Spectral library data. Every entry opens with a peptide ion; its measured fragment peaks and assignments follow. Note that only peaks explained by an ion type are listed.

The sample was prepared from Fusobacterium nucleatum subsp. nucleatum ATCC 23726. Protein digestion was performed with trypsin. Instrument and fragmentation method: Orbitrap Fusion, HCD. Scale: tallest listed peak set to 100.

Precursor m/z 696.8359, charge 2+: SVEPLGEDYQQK
129.103 | 9.6 <y1-H2O>
136.075 | 6.7 <Imm-Y>
147.113 | 7.8 <y1>
159.113 | 100.0 <a2>
183.150 | 37.0 <int. PL-CO>
187.071 | 6.5 <int. GE>
187.108 | 66.7 <b2>
211.144 | 13.8 <int. PL>
229.118 | 3.4 <int. VE>
258.149 | 9.6 <y2-NH3>
275.173 | 7.6 <y2>
292.128 | 5.6 <int. YQ>
300.157 | 5.3 <int. LGE>
302.098 | 3.5 <int. GED>
316.150 | 6.7 <b3>
385.222 | 8.6 <y3-H2O>
386.205 | 10.7 <y3-NH3>
397.206 | 6.7 <int. EPLG>
403.229 | 8.3 <y3>
465.158 | 3.8 <int. GEDY>
512.234 | 10.9 <int. PLGED>
539.265 | 19.0 <y9^2+>
566.297 | 17.4 <y4>
675.298 | 4.9 <int. PLGEDY>
681.318 | 20.6 <y5>
810.362 | 11.5 <y6>
850.360 | 8.2 <y7-NH3>
867.382 | 69.8 <y7>
963.435 | 4.1 <y8-NH3>
980.473 | 22.5 <y8>
1060.515 | 5.5 <y9-NH3>
1077.518 | 55.5 <y9>
1189.546 | 4.2 <y10-NH3>
1206.544 | 4.1 <y10>
Assignment confidence: 99%

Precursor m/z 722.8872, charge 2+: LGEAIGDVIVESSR
143.117 | 2.6 <a2>
157.134 | 3.5 <int. AI-CO>
171.113 | 16.9 <b2>
173.091 | 1.2 <int. EA-CO>
175.118 | 4.4 <y1>
185.128 | 2.5 <int. AI>
185.165 | 2.0 <int. VI-CO>
187.071 | 6.6 <int. GE>
201.087 | 12.4 <int. EA>
213.159 | 1.5 <int. VI>
242.151 | 1.2 <int. AIG>
258.109 | 26.8 <int. GEA>
262.151 | 1.8 <y2>
272.163 | 1.8 <a3>
286.141 | 2.4 <int. IGD>
300.156 | 21.0 <b3>
332.160 | 2.0 <y3-NH3>
343.198 | 9.2 <a4>
349.185 | 9.6 <y3>
353.184 | 3.2 <b4-H2O>
371.194 | 32.1 <b4>
385.211 | 3.9 <int. IGDV>
456.279 | 9.8 <a5>
460.216 | 1.0 <y4-H2O>
461.203 | 1.3 <y4-NH3>
478.227 | 8.4 <y4>
484.278 | 3.5 <b5>
560.265 | 1.4 <y5-NH3>
577.297 | 13.6 <y5>
690.380 | 20.3 <y6>
755.405 | 1.3 <b8>
789.448 | 22.9 <y7>
904.473 | 15.2 <y8>
943.492 | 2.3 <y9-H2O>
944.480 | 2.1 <y9-NH3>
961.497 | 100.0 <y9>
1074.578 | 30.0 <y10>
1145.615 | 13.7 <y11>
1331.680 | 4.2 <y13>
Assignment confidence: 99%

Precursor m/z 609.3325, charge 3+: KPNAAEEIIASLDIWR
175.120 | 10.5 <y1>
344.174 | 12.0 <y2-NH3>
361.199 | 9.6 <y2>
474.287 | 32.9 <y3>
482.265 | 8.2 <b5>
589.313 | 48.2 <y4>
611.321 | 13.9 <b6>
702.403 | 24.9 <y5>
740.360 | 86.7 <b7>
789.424 | 79.8 <y6>
842.459 | 10.3 <y7-H2O>
853.444 | 100.0 <b8>
860.460 | 80.7 <y7>
966.529 | 15.3 <b9>
973.545 | 27.2 <y8>
Assignment confidence: 99%

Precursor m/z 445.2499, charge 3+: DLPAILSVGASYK
129.101 | 11.0 <y1-H2O>
130.086 | 4.6 <y1-NH3>
136.075 | 10.3 <Imm-Y>
147.113 | 10.1 <y1>
201.123 | 100.0 <a2>
216.099 | 8.4 <int. GAS>
229.118 | 6.3 <b2>
282.182 | 23.8 <int. LPA>
310.175 | 12.5 <y2>
326.169 | 9.3 <b3>
397.209 | 28.5 <b4>
482.301 | 8.4 <int. PAILS>
525.268 | 43.0 <y5>
624.339 | 9.8 <y6>
711.370 | 16.9 <y7>
824.448 | 11.1 <y8>
Assignment confidence: 99%